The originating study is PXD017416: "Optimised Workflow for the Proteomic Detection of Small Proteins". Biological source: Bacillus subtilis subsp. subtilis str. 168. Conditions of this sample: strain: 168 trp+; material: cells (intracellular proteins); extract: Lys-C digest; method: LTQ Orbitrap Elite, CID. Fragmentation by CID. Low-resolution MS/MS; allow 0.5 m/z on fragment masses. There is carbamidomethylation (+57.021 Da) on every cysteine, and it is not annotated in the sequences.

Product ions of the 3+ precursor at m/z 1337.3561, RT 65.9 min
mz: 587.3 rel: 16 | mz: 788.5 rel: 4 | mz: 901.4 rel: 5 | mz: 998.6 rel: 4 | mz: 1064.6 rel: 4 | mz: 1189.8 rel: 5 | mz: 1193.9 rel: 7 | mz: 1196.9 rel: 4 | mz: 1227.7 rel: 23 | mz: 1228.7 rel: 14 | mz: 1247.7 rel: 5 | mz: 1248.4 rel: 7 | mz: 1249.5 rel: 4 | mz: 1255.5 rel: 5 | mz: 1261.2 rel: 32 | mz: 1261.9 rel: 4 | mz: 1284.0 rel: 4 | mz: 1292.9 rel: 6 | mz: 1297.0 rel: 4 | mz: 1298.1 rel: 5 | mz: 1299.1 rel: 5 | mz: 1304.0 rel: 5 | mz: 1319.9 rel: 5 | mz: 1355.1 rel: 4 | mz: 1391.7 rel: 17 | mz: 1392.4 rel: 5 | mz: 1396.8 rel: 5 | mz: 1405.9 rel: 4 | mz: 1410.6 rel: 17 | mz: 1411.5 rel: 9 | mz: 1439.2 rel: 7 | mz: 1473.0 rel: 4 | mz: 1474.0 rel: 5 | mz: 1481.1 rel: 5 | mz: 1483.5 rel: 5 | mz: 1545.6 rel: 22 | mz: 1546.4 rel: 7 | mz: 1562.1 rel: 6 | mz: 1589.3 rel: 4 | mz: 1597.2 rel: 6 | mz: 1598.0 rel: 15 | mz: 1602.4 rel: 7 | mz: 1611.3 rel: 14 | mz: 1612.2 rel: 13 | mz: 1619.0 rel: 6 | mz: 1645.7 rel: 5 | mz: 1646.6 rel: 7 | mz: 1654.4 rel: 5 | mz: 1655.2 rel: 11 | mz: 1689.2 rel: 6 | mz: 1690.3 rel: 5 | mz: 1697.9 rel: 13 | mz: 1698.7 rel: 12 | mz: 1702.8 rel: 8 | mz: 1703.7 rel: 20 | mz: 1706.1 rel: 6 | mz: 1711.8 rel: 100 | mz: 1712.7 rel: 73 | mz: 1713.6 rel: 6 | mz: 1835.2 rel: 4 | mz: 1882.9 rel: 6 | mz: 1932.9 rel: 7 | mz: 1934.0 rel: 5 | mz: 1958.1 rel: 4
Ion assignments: 587.3 y5, 1261.2 y24++, 1391.7 y26++, 1835.2 y35++, 998.6 b10, 1410.6 b26++, 1439.2 b27++, 1611.3 b31++, 1655.2 b32++, 1703.7 b33-H2O++ or b33-NH3++
Likeliest peptide: VEIGGGIRSEN(deam)DVYEYLSAGVERVILGSSAVSN(deam)PPFVK
Confidence in the match: outside chance
Close rivals: VEIGGGIRSEN(deam)DVYEYLSAGVERVILGSSAVSNPPFVK with an M+1 precursor (outside chance); VEIGGGIRSENDVYEYLSAGVERVILGSSAVSN(deam)PPFVK with an M+1 precursor (outside chance)